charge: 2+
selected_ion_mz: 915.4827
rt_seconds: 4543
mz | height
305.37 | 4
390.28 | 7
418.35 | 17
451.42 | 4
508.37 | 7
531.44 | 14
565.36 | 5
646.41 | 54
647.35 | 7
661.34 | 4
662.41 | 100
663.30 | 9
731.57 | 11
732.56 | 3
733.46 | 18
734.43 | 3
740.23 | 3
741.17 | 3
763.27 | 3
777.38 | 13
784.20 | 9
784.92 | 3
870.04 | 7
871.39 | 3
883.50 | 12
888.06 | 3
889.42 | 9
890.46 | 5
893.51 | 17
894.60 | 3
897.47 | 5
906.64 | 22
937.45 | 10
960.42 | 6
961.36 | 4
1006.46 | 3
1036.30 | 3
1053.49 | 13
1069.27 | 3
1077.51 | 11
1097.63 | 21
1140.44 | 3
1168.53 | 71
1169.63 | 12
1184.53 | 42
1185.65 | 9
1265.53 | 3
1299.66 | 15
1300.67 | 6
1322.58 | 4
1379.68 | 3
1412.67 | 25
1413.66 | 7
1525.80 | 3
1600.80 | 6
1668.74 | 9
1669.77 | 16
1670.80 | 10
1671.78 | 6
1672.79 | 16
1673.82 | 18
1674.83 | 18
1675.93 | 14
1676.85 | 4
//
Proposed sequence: [TMTpro]-ILDMC[Carbamidomethyl]C[Carbamidomethyl]APGGK[TMTpro]
ID confidence: 99%
PTMs: a TMTpro tag on the N-terminus, carbamidomethylation on C5, carbamidomethylation on C6 and a TMTpro tag on K11 | Elemental formula: C65[13C]14H134N16[15N]4O22S3 | Calculated monoisotopic mass: 1828.9495 Da | Precursor error: +0.7 ppm | Explained intensity: 69% | Bond coverage: 10 of 10 | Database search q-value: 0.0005 | Species: Homo sapiens | Neutral mass: 1828.951 Da
Assignments: 662.41 y4 | 1168.53 b7 | 646.41 b3 | 1184.53 y8 | 1412.67 y10 | 906.64 parent-H2O++ | 1097.63 b6 | 733.46 y5 | 893.51 y6 | 418.35 b1 | 1299.66 y9 | 531.44 b2 | 777.38 b4 | 1053.49 y7 | 1169.63 b7 M+1 | 937.45 b5 | 663.30 y4 M+1 | 1185.65 y8 M+1 | 1413.66 y10 M+1 | 508.37 y2 | 390.28 a1 | 647.35 b3 M+1 | 1300.67 y9 M+1 | 565.36 y3 | 1322.58 b9 | 451.42 y1 | 1265.53 b8 | 1379.68 b10 | 894.60 y6 M+1 | 734.43 y5 M+1

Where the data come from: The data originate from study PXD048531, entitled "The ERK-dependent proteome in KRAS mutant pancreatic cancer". This one is from Homo sapiens. Conditions of this sample: material: cultured cells; health: pancreatic ductal adenocarcinoma (KRAS mutant); extract: total peptides (global proteome); multiplexed conditions: SCH772984 1 uM vs vehicle (DMSO), 1 h and 24 h; fraction: 15. Proteins were cut into peptides with trypsin. Instrument: Orbitrap Fusion Lumos; fragmentation: CID. Expect fragment mass errors of up to 0.5 m/z.